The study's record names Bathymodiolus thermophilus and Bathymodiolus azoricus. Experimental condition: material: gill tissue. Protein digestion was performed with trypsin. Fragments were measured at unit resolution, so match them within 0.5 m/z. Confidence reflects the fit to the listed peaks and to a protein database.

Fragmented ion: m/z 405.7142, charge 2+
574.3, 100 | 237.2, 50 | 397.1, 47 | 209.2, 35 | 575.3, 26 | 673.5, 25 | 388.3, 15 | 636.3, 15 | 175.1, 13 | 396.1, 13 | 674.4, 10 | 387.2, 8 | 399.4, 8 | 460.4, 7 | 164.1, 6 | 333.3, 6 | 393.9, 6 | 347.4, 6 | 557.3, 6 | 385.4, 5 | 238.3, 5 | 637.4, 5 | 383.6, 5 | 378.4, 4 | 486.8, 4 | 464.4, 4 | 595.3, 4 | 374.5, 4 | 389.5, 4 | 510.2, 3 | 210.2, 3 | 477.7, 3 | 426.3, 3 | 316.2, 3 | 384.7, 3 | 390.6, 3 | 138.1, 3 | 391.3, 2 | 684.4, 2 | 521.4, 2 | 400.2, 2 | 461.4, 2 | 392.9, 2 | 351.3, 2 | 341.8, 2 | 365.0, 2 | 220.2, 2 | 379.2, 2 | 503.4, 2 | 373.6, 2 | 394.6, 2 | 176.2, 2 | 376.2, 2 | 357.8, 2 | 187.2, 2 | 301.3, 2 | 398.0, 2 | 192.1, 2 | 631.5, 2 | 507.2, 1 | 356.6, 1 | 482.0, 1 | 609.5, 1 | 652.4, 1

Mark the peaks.
y1 = 175.1, a2 = 209.2, b2 = 237.2, b3 = 351.3, prec-H2O^2 = 397.1, y4 = 460.4, y4 isotope = 461.4, b4 = 464.4, b5 = 521.4, y5-NH3 = 557.3, y5 = 574.3, y5 isotope = 575.3, b6 = 636.3, b6 isotope = 637.4, y6 = 673.5, y6 isotope = 674.4

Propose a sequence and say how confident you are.
* HVNLGDR - 99%

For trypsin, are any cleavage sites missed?
No missed sites.